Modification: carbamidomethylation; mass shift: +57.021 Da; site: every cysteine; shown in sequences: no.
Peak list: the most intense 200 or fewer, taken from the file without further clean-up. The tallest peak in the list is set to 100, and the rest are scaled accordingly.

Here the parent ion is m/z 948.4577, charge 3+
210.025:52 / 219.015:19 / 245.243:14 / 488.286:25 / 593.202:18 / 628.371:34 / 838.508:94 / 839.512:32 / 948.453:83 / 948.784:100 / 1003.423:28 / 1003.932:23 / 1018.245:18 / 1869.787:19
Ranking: {"NNWQDFSGRKEFDEDHPLPVVASR": "tentative, 60%", "something else": "tentative, 40%"}
Neutral mass: 2842.351 Da
Fragment annotation: 488.286 is y9(2+); 628.371 is y6; 838.508 is y8; 839.512 is y8 M+1; 948.453 is precursor(3+); 948.784 is precursor(3+) M+1; 1003.423 is b16(2+); 1003.932 is b16(2+) M+1

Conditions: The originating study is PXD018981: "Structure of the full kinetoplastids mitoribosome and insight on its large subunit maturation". The study's record names Leishmania tarentolae and Trypanosoma cruzi cruzi. The protease here was trypsin. Which instrument? Q Exactive.